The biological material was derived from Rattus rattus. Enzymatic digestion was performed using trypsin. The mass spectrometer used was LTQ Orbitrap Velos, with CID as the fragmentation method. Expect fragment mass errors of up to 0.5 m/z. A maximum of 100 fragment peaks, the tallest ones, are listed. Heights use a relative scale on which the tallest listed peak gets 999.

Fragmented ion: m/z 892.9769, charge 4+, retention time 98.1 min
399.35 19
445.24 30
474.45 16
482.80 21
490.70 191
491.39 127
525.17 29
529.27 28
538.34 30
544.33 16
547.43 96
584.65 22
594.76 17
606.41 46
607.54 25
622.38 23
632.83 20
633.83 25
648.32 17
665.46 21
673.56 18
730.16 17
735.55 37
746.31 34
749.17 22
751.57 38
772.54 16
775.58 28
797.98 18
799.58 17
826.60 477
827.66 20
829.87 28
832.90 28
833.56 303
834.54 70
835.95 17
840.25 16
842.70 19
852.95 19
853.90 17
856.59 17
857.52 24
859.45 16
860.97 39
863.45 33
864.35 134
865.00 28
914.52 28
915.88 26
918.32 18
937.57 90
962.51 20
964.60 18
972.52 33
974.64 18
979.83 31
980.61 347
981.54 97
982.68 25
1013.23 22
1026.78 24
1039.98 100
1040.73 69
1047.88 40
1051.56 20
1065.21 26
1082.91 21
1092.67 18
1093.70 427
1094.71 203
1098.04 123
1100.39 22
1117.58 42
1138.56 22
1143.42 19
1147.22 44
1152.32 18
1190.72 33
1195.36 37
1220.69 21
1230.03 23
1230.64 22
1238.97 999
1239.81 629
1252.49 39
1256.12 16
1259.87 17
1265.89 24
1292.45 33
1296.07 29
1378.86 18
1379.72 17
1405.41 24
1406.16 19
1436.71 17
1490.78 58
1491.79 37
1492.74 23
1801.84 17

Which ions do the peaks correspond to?
826.60 = y14++ | 1039.98 = y18++ | 1238.97 = y22++ | 491.39 = b2 | 606.41 = b3 | 833.56 = b5 | 980.61 = b6 | 490.70 = b6++ | 1093.70 = b7 | 547.43 = b7++ | 1190.72 = b8 | 1292.45 = b21++ | 1405.41 = b23++ | 962.51 = b6-H2O | 607.54 = b3 isotope | 834.54 = b5 isotope | 981.54 = b6 isotope | 1094.71 = b7 isotope

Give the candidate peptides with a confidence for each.
[iTRAQ8plex]-SVDLNFLPSVDPETVLQTGHELLSELQQR
Certainty: 0.99